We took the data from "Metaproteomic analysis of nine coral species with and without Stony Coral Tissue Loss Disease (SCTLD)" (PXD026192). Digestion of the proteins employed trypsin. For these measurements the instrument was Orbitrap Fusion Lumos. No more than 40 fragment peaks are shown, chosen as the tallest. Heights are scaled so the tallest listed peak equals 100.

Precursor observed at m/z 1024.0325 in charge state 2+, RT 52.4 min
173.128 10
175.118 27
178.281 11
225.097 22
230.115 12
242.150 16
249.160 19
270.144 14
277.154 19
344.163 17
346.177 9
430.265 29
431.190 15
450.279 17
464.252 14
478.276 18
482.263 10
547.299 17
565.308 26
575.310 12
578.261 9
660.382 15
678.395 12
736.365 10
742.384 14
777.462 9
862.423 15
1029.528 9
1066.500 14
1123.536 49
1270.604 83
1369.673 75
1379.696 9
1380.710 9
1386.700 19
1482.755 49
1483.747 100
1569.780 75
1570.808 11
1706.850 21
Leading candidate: IGAVHSIVFGGFSAESLAER
Match probability: 0.99
Other possibilities: none in contention
Explained intensity: 59%
Bond coverage: 10 of 19
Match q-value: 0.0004
Residues the ladder does not order: I1-A3, G10-F12, S13-E15, S16-E19
Peak annotations: 1270.604 = y12; 1369.673 = y13; 1569.780 = y15; 1482.755 = y14; 1123.536 = y11; 175.118 = y1; 565.308 = b6; 225.097 = internal HS; 1706.850 = y16; 478.276 = b5; 547.299 = b6-H2O; 450.279 = a5; 242.150 = b3; 660.382 = b7-H2O; 862.423 = y8; 678.395 = b7; 575.310 = y5; 777.462 = b8